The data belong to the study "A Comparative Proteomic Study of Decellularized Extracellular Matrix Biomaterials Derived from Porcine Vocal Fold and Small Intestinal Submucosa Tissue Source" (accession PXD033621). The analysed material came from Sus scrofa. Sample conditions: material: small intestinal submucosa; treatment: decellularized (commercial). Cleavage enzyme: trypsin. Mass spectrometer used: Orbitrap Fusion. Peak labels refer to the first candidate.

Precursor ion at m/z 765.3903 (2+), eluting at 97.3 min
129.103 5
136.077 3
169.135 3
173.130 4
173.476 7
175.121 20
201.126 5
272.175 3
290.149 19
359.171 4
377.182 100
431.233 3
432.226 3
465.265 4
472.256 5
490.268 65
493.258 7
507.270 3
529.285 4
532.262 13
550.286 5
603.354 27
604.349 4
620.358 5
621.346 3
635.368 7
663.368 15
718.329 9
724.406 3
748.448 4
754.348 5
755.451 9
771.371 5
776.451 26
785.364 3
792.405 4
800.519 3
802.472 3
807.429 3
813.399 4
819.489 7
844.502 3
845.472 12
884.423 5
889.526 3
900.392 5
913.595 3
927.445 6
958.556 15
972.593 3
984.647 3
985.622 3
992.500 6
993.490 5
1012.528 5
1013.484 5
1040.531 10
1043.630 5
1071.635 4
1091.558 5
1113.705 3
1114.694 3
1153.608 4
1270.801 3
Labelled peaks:
mz,ion
129.10,a2
173.13,internal-LS-CO
175.12,y1
201.13,internal-LS
290.15,y2
359.17,y3-H2O
377.18,y3
465.27,a6
472.26,y4-H2O
490.27,y4
493.26,b6
603.35,y5
635.37,a8
663.37,b8
754.35,y6
776.45,b9
927.45,b10
1040.53,b11
1153.61,b12
Putative peptide: GVAGAHGLLC(+47.98)LLSDR
Probability correct: 90%
Mods: trioxidation on C10 | Chemical formula: C63H108N20O22S | Calculated mass: 1528.7668 Da | Error: -0.5 ppm | Share of listed intensity explained: 61% | Backbone bonds with an ion: 8 of 14 | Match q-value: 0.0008 | Precursor neutral mass: 1528.766 Da